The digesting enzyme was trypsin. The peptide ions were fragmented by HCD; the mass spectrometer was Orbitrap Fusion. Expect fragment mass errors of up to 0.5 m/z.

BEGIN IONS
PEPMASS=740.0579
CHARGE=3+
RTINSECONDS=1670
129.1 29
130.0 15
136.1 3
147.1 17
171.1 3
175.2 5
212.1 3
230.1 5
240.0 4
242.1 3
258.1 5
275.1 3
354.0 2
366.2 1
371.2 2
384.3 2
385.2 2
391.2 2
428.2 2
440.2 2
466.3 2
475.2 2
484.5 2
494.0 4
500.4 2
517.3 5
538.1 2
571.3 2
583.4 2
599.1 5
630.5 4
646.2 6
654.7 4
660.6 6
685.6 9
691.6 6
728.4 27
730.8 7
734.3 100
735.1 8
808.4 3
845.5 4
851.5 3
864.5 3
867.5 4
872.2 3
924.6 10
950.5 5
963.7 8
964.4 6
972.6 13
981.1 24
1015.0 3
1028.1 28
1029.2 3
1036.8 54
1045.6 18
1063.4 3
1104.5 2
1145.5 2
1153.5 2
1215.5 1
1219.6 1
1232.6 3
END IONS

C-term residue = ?
K, lysine.

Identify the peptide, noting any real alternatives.
QELNYLWREERPEVTKK - 98%

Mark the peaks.
y1: 147.1
y2: 275.1
y8(2+): 494.0
y13(2+): 867.5
y14(2+): 924.6
y15(2+): 981.1
y16(2+): 1045.6
b2: 258.1
b3: 371.2
b9: 1232.6
b15(2+): 972.6
b16(2+): 1036.8
y1-H2O: 129.1
b2-H2O: 240.0
b15-H2O(2+): 963.7
b16-H2O(3+): 685.6
a2: 230.1
precursor-H2O(3+): 734.3
immonium Y: 136.1

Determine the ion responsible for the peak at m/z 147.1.
The identity of the m/z 147.1 peak is y1: the last residue (K), charge 1+.